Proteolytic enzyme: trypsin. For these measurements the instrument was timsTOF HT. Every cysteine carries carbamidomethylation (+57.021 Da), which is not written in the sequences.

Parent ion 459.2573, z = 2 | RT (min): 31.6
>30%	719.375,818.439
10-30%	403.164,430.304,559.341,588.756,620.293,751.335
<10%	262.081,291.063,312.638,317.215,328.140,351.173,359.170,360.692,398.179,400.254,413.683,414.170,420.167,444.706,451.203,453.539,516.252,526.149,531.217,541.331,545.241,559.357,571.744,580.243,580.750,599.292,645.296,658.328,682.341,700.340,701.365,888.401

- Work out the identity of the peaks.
  y3 +LGK = 317.215, y4 +I = 430.304, y5 +E = 559.341, y6 +C = 719.375, y7 +V = 818.439, b3 +VVC = 359.170, y5-H2O = 541.331, y6-H2O = 701.365, int. CEI = 403.164

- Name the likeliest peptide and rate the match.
  VVCEILGK (prob. 99%)

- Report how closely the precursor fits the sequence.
  The mass error is -5.6 ppm, as the calculated m/z is 459.2599.